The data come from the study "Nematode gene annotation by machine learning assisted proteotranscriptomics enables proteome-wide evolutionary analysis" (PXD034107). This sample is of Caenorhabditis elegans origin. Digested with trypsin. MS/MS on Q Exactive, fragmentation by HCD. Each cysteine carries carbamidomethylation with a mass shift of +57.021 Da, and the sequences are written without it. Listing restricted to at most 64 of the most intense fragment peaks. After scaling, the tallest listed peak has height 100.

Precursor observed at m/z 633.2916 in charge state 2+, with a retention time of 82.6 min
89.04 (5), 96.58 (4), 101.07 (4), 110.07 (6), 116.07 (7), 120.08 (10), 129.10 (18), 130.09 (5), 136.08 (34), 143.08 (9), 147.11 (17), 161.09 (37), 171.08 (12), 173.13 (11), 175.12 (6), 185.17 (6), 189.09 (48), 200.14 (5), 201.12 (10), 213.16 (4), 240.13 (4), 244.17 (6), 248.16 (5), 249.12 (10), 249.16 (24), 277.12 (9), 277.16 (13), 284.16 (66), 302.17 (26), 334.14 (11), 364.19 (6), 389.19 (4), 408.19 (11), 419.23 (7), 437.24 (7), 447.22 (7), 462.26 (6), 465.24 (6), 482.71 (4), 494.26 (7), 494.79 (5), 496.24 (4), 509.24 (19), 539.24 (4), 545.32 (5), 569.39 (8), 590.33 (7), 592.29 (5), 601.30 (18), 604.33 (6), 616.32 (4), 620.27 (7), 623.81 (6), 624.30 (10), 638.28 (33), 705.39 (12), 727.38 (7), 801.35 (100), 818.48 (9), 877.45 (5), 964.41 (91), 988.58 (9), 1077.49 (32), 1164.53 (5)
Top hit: TSLYYETCTK
Probability: 99%
Modifications: only the fixed ones
Theoretical neutral mass: 1264.5646 Da
Share of listed intensity explained: 72%
Bonds covered: 9 of 9
Source protein: Large ribosomal subunit protein bL35m (mrpl-35, Q21454)
Protein positions: 83-92
Taxon: Caenorhabditis elegans
Precursor neutral mass: 1264.569 Da
Residues whose order the peaks leave open: none
Fragment matches: 129.10 [y1-18], 130.09 [y1-17], 136.08 [Y immonium], 147.11 [y1], 161.09 [a2], 171.08 [b2-18], 173.13 [int SL-28], 189.09 [b2], 201.12 [int SL], 248.16 [y2], 249.16 [int LY-28], 277.16 [int LY], 284.16 [b3-18], 302.17 [b3], 364.19 [int SLY], 408.19 [y3], 437.24 [a4], 447.22 [b4-18], 465.24 [b4], 482.71 [y7(2+)], 509.24 [y4], 620.27 [y5-18], 638.28 [y5], 801.35 [y6], 964.41 [y7], 1077.49 [y8], 1164.53 [y9]